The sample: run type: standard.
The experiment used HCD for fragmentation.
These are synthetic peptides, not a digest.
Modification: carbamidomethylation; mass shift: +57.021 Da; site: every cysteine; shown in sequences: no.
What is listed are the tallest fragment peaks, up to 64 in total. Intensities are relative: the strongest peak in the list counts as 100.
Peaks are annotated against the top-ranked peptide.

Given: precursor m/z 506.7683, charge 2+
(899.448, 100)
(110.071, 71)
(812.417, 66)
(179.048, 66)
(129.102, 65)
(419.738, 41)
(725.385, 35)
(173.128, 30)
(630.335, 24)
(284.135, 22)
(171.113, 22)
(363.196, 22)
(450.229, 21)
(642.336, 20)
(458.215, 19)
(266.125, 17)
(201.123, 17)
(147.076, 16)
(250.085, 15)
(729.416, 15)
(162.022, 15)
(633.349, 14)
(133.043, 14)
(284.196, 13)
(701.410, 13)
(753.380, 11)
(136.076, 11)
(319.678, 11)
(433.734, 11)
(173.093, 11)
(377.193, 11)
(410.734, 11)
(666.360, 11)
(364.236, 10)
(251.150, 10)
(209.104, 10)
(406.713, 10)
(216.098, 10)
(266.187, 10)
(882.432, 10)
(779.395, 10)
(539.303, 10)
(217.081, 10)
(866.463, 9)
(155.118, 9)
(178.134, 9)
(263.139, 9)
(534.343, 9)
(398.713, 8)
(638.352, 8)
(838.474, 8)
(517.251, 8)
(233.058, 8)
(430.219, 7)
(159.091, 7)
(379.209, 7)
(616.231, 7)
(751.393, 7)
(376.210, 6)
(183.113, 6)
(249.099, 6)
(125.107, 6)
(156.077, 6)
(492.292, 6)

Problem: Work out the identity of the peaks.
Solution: imm. H (110.071) | y2 (147.076) | imm. W (159.091) | a2 (173.128) | b2-H2O (183.113) | b2 (201.123) | int(HA) (209.104) | y3-H2O (266.125) | y3 (284.135) | y6++ (363.196) | y7++ (406.713) | int(SWR) (430.219) | b7++ (433.734) | y8++ (450.229) | int(SSWR) (517.251) | y5 (539.303) | b5 (630.335) | y6 (725.385) | y7 (812.417) | a7 (838.474) | b7 (866.463) | y8 (899.448)

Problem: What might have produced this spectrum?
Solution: LSSWRVHAG
Posterior probability: 0.99
Not ruled out: -

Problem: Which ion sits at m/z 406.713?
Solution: What appears at m/z 406.713 is y7++, namely the last 7 residues (SWRVHAG), charge 2+.

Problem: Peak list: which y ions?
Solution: y2, y3, y5, y6, y7 and y8.

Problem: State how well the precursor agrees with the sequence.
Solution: From the calculated m/z, 506.7698, an error of -2.9 ppm follows.

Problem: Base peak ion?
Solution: The ion y8 gives the peak at m/z 899.448; it corresponds to the last 8 residues (SSWRVHAG), charge 1+.